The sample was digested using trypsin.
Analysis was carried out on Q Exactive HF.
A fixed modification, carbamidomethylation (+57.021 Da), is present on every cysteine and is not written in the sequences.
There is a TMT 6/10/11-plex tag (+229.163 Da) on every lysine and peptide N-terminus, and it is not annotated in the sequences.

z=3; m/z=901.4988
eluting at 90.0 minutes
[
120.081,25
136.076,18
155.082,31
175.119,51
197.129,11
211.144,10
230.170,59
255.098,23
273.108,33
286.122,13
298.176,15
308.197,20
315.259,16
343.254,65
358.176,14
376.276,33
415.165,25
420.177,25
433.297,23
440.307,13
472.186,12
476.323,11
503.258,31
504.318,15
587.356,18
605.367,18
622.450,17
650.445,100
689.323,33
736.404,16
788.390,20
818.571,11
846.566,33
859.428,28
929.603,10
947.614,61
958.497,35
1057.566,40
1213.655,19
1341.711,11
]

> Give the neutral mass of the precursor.
By the relation M = (m/z − 1.00728) × 3, M is 2701.475 Da.

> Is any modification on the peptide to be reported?
Modifications to report: none.

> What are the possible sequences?
LPPLPVTPGMEGAGVVVAVGEGVGDR (confident)

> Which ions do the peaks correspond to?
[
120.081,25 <n/a>
136.076,18 <n/a>
155.082,31 <internal PG>
175.119,51 <y1+>
197.129,11 <internal PV>
211.144,10 <internal PL>
230.170,59 <cleaved tag>
255.098,23 <n/a>
273.108,33 <n/a>
286.122,13 <internal PGM>
298.176,15 <internal PVT>
308.197,20 <internal PPL>
315.259,16 <a1+>
343.254,65 <b1+>
358.176,14 <n/a>
376.276,33 <n/a>
415.165,25 <internal PGME>
420.177,25 <n/a>
433.297,23 <n/a>
440.307,13 <b2+>
472.186,12 <internal PGMEG>
476.323,11 <n/a>
503.258,31 <y5+>
504.318,15 <internal PPLPV>
587.356,18 <n/a>
605.367,18 <internal PPLPVT>
622.450,17 <a4+>
650.445,100 <b4+>
689.323,33 <y7+>
736.404,16 <n/a>
788.390,20 <y8+>
818.571,11 <a6+>
846.566,33 <b6+>
859.428,28 <y9+>
929.603,10 <b7-H2O+>
947.614,61 <b7+>
958.497,35 <y10+>
1057.566,40 <y11+>
1213.655,19 <y13+>
1341.711,11 <y15+>
]

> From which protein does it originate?
Synaptic vesicle membrane protein VAT-1 homolog (Vat1, Q62465), residues 116 to 141.

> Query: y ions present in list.
y1, y5, y7, y8, y9, y10, y11, y13 and y15.